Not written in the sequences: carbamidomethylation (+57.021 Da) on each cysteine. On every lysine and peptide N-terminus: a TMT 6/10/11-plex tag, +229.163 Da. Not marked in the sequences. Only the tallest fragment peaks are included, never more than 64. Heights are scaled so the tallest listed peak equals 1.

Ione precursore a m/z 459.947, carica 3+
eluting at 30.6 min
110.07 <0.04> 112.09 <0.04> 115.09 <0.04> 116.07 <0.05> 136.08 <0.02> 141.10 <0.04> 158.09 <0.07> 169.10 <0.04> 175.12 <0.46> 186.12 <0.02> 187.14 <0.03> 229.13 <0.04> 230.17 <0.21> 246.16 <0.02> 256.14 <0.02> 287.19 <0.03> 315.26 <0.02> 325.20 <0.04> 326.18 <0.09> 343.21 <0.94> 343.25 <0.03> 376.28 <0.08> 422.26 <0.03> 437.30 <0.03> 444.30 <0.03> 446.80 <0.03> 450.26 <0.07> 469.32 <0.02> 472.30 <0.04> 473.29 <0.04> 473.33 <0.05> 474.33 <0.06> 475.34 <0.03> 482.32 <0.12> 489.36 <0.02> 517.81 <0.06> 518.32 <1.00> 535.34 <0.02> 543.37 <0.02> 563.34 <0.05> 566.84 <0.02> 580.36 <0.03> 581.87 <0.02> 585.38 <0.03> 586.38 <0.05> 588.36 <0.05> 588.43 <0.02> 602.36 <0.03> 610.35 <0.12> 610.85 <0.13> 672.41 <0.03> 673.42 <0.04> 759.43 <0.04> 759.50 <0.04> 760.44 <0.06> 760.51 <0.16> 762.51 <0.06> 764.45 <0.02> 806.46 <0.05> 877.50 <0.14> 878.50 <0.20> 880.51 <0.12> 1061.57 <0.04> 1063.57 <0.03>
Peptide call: GYLKDPAR
ID confidence: 98%
Theoretical neutral mass: 1376.8182 Da; Share of listed intensity explained: 60%; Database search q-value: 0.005; From protein: Long-chain-fatty-acid--CoA ligase 1 (Acsl1, P41216); Location: 519-526; Protein's organism: Mus musculus; Observed mass: 1376.819 Da
Explained peaks: b5(2+) at 518.32, y3 at 343.21, y1 at 175.12, intact tag at 230.17, y3-NH3 at 326.18, y1-NH3 at 158.09, b2 at 450.26, LKD internal at 586.38, b3 at 563.34, immonium R-NH3 at 112.09, y2-NH3 at 229.13, KD internal at 473.29, y3-H2O at 325.20, PA-CO internal at 141.10, PA internal at 169.10, b1 at 287.19, b7(2+) at 602.36, a2 at 422.26, immonium Y at 136.08, b6(2+) at 566.84, a3 at 535.34, y2 at 246.16

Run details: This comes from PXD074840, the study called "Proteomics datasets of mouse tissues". The sample material stems from Mus musculus. Recorded for this sample: strain: C57BL/6N; sex: male and female mixed in TMT set. Enzyme: trypsin. Note that the data were acquired on Orbitrap Exploris 240 with HCD fragmentation.